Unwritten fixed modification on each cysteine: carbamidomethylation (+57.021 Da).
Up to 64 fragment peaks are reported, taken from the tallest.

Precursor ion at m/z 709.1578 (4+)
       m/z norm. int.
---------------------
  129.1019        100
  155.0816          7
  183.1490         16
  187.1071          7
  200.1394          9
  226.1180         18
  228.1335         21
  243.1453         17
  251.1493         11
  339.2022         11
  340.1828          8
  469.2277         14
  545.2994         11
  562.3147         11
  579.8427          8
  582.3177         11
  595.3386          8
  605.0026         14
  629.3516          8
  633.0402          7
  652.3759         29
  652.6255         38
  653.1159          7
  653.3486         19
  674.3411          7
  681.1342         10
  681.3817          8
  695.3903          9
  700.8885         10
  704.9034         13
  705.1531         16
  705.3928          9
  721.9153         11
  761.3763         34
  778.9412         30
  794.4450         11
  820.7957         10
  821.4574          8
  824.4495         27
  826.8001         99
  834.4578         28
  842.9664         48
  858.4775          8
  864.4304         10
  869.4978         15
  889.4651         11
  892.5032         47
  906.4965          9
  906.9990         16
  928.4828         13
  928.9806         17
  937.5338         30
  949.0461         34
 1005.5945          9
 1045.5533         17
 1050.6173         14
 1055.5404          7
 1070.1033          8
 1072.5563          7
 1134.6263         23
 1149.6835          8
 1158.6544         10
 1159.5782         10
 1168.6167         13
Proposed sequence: LNKPIEEIIVQNGKVIGVKSEGEIAR (99%)
Precursor mass error: -1.8 ppm | Species: Homo sapiens | Neutral mass: 2832.602 Da | Order taken from the database: L1-N2, G13-K14, G17-V18, G22-R26
Labelled peaks: 545.2994 -> y5 | 674.3411 -> y6 | 761.3763 -> y7 | 889.4651 -> y8 | 1045.5533 -> y10 | 1158.6544 -> y11 | 629.3516 -> y12^2+ | 721.9153 -> y14^2+ | 778.9412 -> y15^2+ | 842.9664 -> y16^2+ | 562.3147 -> y16^3+ | 892.5032 -> y17^2+ | 595.3386 -> y17^3+ | 949.0461 -> y18^2+ | 633.0402 -> y18^3+ | 1005.5945 -> y19^2+ | 1070.1033 -> y20^2+ | 1134.6263 -> y21^2+ | 794.4450 -> y22^3+ | 826.8001 -> y23^3+ | 869.4978 -> y24^3+ | 652.3759 -> y24^4+ | 228.1335 -> b2 | 824.4495 -> b7 | 937.5338 -> b8 | 1050.6173 -> b9 | 1149.6835 -> b10 | 834.4578 -> y16-NH3^2+ | 339.2022 -> b3-NH3 | 200.1394 -> a2 | 704.9034 -> parent-NH3^4+ | 243.1453 -> internal-NK | 340.1828 -> internal-PIE | 469.2277 -> internal-PIEE | 695.3903 -> internal-PIEEII | 652.6255 -> y24^4+ 13C | 705.1531 -> parent-NH3^4+ 13C

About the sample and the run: The origin of the sample is Homo sapiens. Spectra were acquired by HCD fragmentation.